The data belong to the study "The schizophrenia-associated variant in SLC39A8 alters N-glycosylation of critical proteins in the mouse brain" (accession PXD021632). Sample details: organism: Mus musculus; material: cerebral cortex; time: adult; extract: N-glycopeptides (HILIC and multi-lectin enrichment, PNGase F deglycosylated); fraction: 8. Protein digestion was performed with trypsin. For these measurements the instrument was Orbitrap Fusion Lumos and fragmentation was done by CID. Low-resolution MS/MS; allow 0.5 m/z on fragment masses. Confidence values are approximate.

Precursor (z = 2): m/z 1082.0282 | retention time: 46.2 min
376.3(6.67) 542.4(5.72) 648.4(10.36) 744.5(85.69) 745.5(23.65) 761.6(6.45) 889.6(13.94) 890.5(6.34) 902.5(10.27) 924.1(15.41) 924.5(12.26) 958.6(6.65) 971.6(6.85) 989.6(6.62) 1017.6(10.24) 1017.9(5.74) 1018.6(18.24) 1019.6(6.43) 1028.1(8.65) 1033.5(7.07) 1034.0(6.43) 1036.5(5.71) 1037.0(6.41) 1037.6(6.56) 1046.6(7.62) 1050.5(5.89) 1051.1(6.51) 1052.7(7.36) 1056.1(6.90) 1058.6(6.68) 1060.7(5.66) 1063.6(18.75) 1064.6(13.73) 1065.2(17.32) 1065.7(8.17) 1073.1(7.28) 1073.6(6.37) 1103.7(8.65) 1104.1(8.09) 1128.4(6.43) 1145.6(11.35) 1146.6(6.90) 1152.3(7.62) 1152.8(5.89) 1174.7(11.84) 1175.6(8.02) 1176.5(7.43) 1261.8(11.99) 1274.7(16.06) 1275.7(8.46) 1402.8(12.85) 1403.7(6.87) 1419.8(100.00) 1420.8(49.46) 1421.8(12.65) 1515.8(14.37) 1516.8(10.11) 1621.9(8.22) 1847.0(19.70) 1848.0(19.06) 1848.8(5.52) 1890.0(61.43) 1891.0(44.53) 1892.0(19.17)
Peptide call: (tmt)-SPQSN(deam)GTSGVEQIC(cam)VDVR (prob. 98%)
Modifications: a TMT 6/10/11-plex tag on the N-terminus, deamidation on N5 and carbamidomethylation on C14
Molecular formula: C85[13C]4H148N25[15N]O34S
Backbone bonds with an ion: 11 of 17
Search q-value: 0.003
Observed mass: 2162.042 Da
Order not fixed by the main ion series: P2-Q3, S4-N5, G6-T7, C14-D16, V17-R18
Interpreted peaks:
| m/z | ion |
|---|---|
| 648.4 | y5 |
| 761.6 | y6 +I |
| 889.6 | y7 +Q |
| 1018.6 | y8 +E |
| 1174.7 | y10 +GV |
| 1261.8 | y11 +S |
| 1419.8 | y13 +GT |
| 1621.9 | y15 +SN(deam) |
| 1847.0 | y17 +PQ |
| 924.1 | y17(2+) |
| 542.4 | b3 +(tmt)-SPQ |
| 744.5 | b5 +SN(deam) |
| 902.5 | b7 +GT |
| 989.6 | b8 +S |
| 1046.6 | b9 +G |
| 1145.6 | b10 +V |
| 1274.7 | b11 +E |
| 1402.8 | b12 +Q |
| 1515.8 | b13 +I |
| 1890.0 | b16 +C(cam)VD |
| 971.6 | b8-H2O |
| 1073.1 | precursor-H2O(2+) |
| 745.5 | b5 isotope |
| 890.5 | y7 isotope |
| 1019.6 | y8 isotope |
| 1146.6 | b10 isotope |
| 1175.6 | y10 isotope |
| 1275.7 | b11 isotope |
| 1403.7 | b12 isotope |
| 1420.8 | y13 isotope |
| 1848.0 | y17 isotope |
| 1891.0 | b16 isotope |